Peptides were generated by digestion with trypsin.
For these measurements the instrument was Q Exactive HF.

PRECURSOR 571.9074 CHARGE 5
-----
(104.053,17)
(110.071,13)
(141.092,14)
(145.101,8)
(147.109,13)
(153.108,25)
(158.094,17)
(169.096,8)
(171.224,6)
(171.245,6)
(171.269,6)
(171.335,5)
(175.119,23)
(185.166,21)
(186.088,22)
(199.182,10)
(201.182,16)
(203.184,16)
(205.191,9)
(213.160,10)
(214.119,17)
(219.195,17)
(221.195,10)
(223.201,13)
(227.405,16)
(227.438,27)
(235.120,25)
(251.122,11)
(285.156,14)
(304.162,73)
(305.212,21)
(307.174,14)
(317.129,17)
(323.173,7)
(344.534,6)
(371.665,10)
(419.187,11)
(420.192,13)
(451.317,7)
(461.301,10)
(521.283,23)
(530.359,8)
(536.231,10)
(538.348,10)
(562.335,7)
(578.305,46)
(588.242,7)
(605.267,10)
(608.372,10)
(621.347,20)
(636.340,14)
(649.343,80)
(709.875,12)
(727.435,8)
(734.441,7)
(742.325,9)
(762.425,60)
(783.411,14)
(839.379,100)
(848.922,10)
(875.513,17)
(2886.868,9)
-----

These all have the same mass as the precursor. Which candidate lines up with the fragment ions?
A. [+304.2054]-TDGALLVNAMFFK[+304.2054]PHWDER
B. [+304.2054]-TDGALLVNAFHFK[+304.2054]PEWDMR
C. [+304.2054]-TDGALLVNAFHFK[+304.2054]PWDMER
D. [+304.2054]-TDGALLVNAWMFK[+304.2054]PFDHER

[+304.2054]-TDGALLVNAMFFK[+304.2054]PHWDER (A).

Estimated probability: 99%
Ions assigned:
M immonium	104.05
H immonium	110.07
y1-NH3+	158.09
y1+	175.12
int LV-CO	185.17
int NA	186.09
int LV	213.16
int VN	214.12
int PH	235.12
int VNA	285.16
y2+	304.16
cleaved tag	305.21
int NAM	317.13
y5++	371.67
y3+	419.19
y6++	420.19
b2+	521.28
int K[+304.2054]P	530.36
b3+	578.31
y4-NH3+	588.24
y4+	605.27
a4+	621.35
y7++	636.34
b4+	649.34
y8++	709.88
y5+	742.33
b5+	762.43
y9++	783.41
y6+	839.38
y10++	848.92
b6+	875.51